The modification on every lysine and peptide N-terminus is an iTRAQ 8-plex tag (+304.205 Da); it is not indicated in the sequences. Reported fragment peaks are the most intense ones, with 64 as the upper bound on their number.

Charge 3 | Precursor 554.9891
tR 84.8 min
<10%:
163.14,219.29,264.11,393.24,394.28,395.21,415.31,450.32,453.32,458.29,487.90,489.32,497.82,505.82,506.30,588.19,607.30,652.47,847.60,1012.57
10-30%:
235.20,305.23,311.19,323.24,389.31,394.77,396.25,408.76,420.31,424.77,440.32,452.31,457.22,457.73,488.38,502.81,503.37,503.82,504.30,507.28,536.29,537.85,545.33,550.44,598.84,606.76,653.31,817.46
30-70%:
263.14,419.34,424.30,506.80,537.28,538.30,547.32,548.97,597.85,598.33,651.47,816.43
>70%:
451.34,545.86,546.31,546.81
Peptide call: GGAYYPVTVK [high]
Formula: C64[13C]14H123N17[15N]2O20; Calculated mass: 1661.9602 Da; Explained intensity: 32%; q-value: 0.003; Source protein: Methylcrotonoyl-CoA carboxylase beta chain, mitochondrial (MCCC2, Q9HCC0); Protein's organism: Homo sapiens; Precursor neutral mass: 1661.945 Da; Order not shown by the fragments: G1-G2, A3-Y4
Ions assigned: 451.34 (y1+), 550.44 (y2+), 651.47 (y3+), 847.60 (y5+), 424.30 (y5++), 505.82 (y6++), 419.34 (b2+), 653.31 (b4+), 816.43 (b5+), 408.76 (b5++), 457.22 (b6++), 1012.57 (b7+), 506.80 (b7++), 606.76 (b9++), 597.85 (b9-H2O++), 452.31 (y1+ 13C), 652.47 (y3+ 13C), 817.46 (b5+ 13C)

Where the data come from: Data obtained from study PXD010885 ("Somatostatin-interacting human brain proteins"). The sample under study is from Homo sapiens. Affinity capture interactome study identifying human brain proteins that bind somatostatin. Biotinylated SST28, SST14 and a truncated control peptide (SST14Δ7–10) were used as baits on streptavidin beads with frontal lobe extracts from three non-dementia brains; eluates were iTRAQ 8-plex labelled and pooled for relative quantitation. Conditions of this sample: material: brain frontal lobe extract; clinical group: non-dementia postmortem; extract: streptavidin affinity capture eluate with biotinylated somatostatin peptide baits; mixed baits: SST28, SST14, SST14Δ7–10 control. Proteolysis was carried out with trypsin. Spectra were acquired by CID fragmentation; the instrument was Orbitrap Fusion ETD. Low-resolution MS/MS; allow 0.5 m/z on fragment masses.